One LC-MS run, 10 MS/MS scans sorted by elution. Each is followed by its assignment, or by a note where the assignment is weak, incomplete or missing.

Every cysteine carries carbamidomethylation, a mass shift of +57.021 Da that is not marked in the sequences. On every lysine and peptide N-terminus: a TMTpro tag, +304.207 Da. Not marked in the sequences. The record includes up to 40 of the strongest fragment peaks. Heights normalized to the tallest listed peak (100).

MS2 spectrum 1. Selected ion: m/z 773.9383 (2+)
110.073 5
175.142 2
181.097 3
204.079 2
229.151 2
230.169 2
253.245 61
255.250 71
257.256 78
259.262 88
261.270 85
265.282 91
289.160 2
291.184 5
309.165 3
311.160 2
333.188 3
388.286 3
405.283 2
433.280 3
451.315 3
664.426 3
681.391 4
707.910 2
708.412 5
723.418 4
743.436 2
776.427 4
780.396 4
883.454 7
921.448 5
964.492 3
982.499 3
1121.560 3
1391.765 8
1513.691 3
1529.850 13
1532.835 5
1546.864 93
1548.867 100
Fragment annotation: 664.426: y3 +VKN | 433.280: b1 +Q | 681.391: b3 +FT | 883.454: b5 +SD | 982.499: b6 +V | 707.910: b7++ +K | 964.492: b6-H2O | 405.283: a1 | 1546.864: parent
Proposed sequence: QFTSDVKN
Certainty: 70%
Neutral mass: 1545.862 Da

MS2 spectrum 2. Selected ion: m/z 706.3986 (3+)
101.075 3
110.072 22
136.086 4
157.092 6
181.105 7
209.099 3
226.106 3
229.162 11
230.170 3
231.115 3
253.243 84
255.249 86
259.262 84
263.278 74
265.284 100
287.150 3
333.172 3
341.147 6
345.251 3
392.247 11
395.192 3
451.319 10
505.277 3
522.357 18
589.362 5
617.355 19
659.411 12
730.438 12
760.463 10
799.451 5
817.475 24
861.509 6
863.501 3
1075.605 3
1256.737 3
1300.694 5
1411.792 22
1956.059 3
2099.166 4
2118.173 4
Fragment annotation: 451.319: y1 +K | 522.357: y2 +A | 659.411: y3 +H | 760.463: y4 +T | 861.509: y5 +T | 1075.605: y7 +DV | 392.247: b1 +S | 617.355: b3 +PQ | 730.438: b4 +L | 817.475: b5 +S | 799.451: b5-H2O | 589.362: a3 | 341.147: int(PQD) | 110.072: immonium H
Proposed sequence: SPQLSPQDVTTHAK
Certainty: 99%
Elemental formula: C80[13C]14H155N21[15N]4O29 | Precursor mass error: -1.6 ppm | Matched intensity: 23% | Neutral mass: 2116.174 Da | Termini: one end was not made by the enzyme | Stretches of unproven order: P2-Q3, P6-Q7, D8-V9

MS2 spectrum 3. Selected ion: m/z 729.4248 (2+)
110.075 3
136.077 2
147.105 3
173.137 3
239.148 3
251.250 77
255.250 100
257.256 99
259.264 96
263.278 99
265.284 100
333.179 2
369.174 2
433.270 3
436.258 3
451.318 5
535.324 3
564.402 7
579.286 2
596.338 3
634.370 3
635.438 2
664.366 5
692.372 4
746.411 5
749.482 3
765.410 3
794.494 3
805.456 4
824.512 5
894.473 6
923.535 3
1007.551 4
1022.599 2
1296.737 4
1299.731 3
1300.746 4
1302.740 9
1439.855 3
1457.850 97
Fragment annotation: 451.318: y1 +K | 564.402: y2 +L | 794.494: y4 +TE | 923.535: y5 +E | 1022.599: y6 +V | 436.258: b1 +M | 535.324: b2 +V | 664.366: b3 +E | 765.410: b4 +T | 894.473: b5 +E | 1007.551: b6 +L | 1457.850: parent
Proposed sequence: MVETELK
Certainty: 90%
Elemental formula: C52[13C]14H114N10[15N]4O19S | Precursor mass error: -7.3 ppm | Matched intensity: 18% | Neutral mass: 1456.835 Da | Termini: one end was not made by the enzyme | Stretches of unproven order: none

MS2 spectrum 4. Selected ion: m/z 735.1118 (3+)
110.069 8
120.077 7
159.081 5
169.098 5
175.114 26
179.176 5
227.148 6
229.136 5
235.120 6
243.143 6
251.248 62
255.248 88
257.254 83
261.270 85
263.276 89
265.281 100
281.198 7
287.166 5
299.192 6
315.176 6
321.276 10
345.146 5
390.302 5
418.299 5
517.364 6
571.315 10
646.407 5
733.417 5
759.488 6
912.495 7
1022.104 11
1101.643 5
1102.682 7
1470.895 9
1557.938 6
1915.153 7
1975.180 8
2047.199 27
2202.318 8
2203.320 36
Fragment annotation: 571.315: y5 | 1102.682: y7 +KV | 1557.938: y12 | 418.299: b1 +I | 517.364: b2 +V | 646.407: b3 +E | 759.488: b4 +I | 1101.643: b8 | 390.302: a1 | 2203.320: parent
Proposed sequence: IVEIAVGDKVPADIR
Certainty: 70%
Neutral mass: 2202.314 Da

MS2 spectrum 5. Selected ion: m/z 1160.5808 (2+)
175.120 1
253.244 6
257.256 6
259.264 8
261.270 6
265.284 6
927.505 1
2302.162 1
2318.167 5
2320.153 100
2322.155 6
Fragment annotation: 175.120: y1 +R | 927.505: b6 | 2320.153: parent
Proposed sequence: ASTSYLPSQVTEMFNQGR
Certainty: 60%
Neutral mass: 2319.147 Da

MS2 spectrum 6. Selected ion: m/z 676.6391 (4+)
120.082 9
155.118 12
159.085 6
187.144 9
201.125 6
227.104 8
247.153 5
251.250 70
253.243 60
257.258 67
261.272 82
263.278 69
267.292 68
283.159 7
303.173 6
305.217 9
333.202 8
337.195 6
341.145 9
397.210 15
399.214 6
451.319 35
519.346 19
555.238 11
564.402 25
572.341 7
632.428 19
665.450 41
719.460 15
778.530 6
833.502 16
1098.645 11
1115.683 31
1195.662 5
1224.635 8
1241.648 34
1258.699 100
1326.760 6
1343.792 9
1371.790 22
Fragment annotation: 451.319: y1 +K | 564.402: y2 +L | 665.450: y3 +T | 778.530: y4 +I | 519.346: b2 +TI | 632.428: b3 +L | 719.460: b4 +S | 833.502: b5 +N | 1258.699: b9 | 341.145: int(PEN) | 555.238: int(PENVD)
Proposed sequence: TILSNQT[-18.0106]VDIPENVDITLK
Certainty: 65%
Alternative assignments: TILSNQTVD[-18.0106]IPENVDITLK, probability 20%
The fragments leave the site open.
Neutral mass: 2702.527 Da

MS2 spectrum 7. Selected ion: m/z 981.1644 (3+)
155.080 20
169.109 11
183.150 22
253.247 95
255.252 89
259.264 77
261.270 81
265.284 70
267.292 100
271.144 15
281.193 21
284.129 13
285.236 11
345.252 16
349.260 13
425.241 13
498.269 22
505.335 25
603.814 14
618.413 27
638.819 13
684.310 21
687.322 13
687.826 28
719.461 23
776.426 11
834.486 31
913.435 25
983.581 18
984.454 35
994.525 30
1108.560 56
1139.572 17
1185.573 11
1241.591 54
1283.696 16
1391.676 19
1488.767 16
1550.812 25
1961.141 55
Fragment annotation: 684.310: y5 | 984.454: y8 +ATQ | 1241.591: y11 +GSI | 618.413: b3 +SLL | 719.461: b4 +T | 834.486: b5 +D | 994.525: b6 +C | 1108.560: b7 +N | 1391.676: b10 +PAD | 425.241: int(DPLV)
Proposed sequence: SLLTDCNPADPLVGSIATQYMTNR
Certainty: 90%
Elemental formula: C119[13C]7H206N32[15N]2O42S2 | Precursor mass error: +2.3 ppm | Matched intensity: 24% | Neutral mass: 2940.471 Da | Termini: one end was not made by the enzyme | Stretches of unproven order: S1-L3, P8-D10, P11-V13, G14-I16, A17-Q19, Y20-R24

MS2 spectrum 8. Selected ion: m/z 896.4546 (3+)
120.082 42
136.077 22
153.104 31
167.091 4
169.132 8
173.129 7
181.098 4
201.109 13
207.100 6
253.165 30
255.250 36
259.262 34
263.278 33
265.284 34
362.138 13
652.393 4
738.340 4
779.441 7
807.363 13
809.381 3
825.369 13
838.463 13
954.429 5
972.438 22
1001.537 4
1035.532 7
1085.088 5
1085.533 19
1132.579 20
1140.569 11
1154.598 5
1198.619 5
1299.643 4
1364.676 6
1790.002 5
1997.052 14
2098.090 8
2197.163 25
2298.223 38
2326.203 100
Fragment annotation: 362.138: y3 +PMD | 1140.569: y10 | 738.340: b4 | 825.369: b5 +S | 972.438: b6 +F | 1085.533: b7 +L | 1198.619: b8 +L | 1299.643: b9 +T | 1997.052: b15 | 2098.090: b16 +T | 2197.163: b17 +V | 2326.203: b18 +E | 807.363: b5-H2O | 954.429: b6-H2O | 1154.598: b18-H2O++ | 2298.223: a18 | 120.082: immonium F
Proposed sequence: CSEGSFLLTTFPRPVTVEPMD
Certainty: 99%
Elemental formula: C113[13C]7H188N26[15N]2O37S2 | Precursor mass error: +4.2 ppm | Matched intensity: 50% | Neutral mass: 2686.342 Da | Termini: one end was not made by the enzyme | Stretches of unproven order: C1-G4, T10-F11, P12-V15, P19-D21

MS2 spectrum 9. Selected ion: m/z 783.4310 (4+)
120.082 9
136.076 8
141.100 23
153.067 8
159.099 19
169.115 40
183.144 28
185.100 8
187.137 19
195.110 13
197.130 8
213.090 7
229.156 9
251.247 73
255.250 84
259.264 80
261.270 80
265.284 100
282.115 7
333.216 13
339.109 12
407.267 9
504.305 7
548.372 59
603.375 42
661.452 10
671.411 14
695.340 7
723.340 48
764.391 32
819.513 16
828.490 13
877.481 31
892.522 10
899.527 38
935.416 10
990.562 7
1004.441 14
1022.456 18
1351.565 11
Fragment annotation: 548.372: y2 +PK | 661.452: y3 +L | 819.513: y5 +SA | 723.340: b4 | 935.416: b6 +PD | 1022.456: b7 +S | 1004.441: b7-H2O | 695.340: a4
Proposed sequence: CSGNPDSVETLEQPAVPILSALPK
Certainty: 90%
Elemental formula: C125[13C]14H230N30[15N]4O44S | Precursor mass error: +2.3 ppm | Matched intensity: 17% | Neutral mass: 3129.695 Da | Termini: one end was not made by the enzyme | Stretches of unproven order: C1-N4, P5-D6, V8-L19, S20-A21, P23-K24

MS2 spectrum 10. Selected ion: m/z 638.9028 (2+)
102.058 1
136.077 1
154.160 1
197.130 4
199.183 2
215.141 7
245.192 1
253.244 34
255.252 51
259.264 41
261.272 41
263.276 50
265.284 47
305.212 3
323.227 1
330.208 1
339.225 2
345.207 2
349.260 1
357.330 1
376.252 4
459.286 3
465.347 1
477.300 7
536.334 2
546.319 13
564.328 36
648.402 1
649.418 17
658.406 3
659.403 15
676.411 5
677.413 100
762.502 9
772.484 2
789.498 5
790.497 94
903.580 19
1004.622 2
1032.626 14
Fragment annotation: 376.252: b1 +A | 477.300: b2 +T | 564.328: b3 +S | 677.413: b4 +L | 790.497: b5 +L | 903.580: b6 +L | 1032.626: b7 +E | 459.286: b2-H2O | 546.319: b3-H2O | 659.403: b4-H2O | 772.484: b5-H2O | 536.334: a3 | 649.418: a4 | 762.502: a5 | 1004.622: a7 | 305.212: whole tag
Proposed sequence: ATSLLLEIL
Certainty: 99%
Elemental formula: C53[13C]7H106N10[15N]2O17 | Precursor mass error: -5.0 ppm | Matched intensity: 53% | Neutral mass: 1275.791 Da | Termini: one end was not made by the enzyme | Stretches of unproven order: none

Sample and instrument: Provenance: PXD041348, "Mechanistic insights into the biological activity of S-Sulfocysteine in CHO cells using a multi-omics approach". Sample: Cricetulus griseus. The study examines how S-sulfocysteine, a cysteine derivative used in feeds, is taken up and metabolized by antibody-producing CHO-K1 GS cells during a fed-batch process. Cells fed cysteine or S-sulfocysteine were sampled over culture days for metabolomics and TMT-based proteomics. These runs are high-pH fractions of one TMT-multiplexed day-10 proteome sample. The sample: run type: fraction series; strain: CHO-K1 GS; material: cells; extract: tryptic peptides, high pH reversed-phase fraction; fraction: fraction 3. Enzymatic digestion was performed using trypsin. Run on timsTOF Pro.